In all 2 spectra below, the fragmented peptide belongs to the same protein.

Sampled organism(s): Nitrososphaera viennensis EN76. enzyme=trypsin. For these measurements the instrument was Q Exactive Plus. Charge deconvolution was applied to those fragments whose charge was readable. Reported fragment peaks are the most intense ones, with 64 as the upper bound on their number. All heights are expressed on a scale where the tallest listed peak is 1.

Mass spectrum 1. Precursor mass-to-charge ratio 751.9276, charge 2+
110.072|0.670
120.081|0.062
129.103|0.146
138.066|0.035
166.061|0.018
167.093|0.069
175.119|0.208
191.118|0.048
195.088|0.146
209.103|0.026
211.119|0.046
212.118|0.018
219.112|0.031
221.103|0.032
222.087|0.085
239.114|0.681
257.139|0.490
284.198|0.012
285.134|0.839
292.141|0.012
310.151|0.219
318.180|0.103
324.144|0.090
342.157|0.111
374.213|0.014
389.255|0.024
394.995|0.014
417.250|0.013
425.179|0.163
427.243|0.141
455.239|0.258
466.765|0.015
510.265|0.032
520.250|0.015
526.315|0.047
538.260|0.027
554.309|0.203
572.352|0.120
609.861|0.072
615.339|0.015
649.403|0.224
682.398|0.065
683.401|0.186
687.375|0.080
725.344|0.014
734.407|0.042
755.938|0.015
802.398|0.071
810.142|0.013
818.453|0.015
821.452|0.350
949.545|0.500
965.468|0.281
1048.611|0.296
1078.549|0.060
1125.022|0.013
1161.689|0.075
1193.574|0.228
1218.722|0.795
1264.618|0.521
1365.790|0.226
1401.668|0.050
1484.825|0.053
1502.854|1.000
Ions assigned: 110.072 [H immonium], 120.081 [F immonium], 175.119 [y1], 257.139 [a2], 285.134 [b2], 318.180 [int. FGL], 324.144 [b3-H2O], 342.157 [b3], 417.250 [int. FGLV], 427.243 [a4], 455.239 [b4], 466.765 [y8-NH3++], 526.315 [a5], 554.309 [b5], 572.352 [y10-H2O++], 609.861 [y11++], 615.339 [b11++], 649.403 [y5], 682.398 [b6], 683.401 [y12++], 821.452 [y7], 949.545 [y8], 1048.611 [y9], 1161.689 [y10], 1218.722 [y11], 1365.790 [y12], 1502.854 [prec]
Hits:
- HFGLVKGDYIVVR | very high

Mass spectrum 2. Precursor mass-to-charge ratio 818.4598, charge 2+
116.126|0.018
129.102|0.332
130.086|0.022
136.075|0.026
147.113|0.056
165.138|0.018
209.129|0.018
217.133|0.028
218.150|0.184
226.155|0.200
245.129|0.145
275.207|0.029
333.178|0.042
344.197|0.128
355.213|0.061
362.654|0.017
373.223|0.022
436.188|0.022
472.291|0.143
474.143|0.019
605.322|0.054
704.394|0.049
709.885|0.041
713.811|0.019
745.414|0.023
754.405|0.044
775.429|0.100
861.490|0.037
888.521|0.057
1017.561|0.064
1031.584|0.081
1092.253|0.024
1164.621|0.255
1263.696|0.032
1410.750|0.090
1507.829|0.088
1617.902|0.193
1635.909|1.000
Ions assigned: 129.102 [y1-H2O], 130.086 [y1-NH3], 147.113 [y1], 209.129 [b2-NH3], 217.133 [int. PF-CO], 218.150 [y2], 226.155 [b2], 245.129 [int. PF], 333.178 [y3], 344.197 [int. PFV], 355.213 [b3-H2O], 373.223 [b3], 472.291 [b4], 605.322 [y6], 704.394 [y7], 709.885 [b13++], 745.414 [b14++], 754.405 [y14++], 775.429 [y8], 861.490 [b7], 888.521 [y9], 1017.561 [y10], 1031.584 [b9], 1164.621 [y11], 1263.696 [y12], 1410.750 [y13], 1507.829 [y14], 1635.909 [prec]
Hits:
- KPFVFELAVSGKDAK | very high

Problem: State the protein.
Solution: 50S ribosomal protein L3 (rpl3p, A0A060HGI5).

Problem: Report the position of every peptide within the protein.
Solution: KPFVFELAVSGKDAK (156-170), HFGLVKGDYIVVR (285-297).

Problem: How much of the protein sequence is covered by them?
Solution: Coverage: 28 of 332 residues, 8%.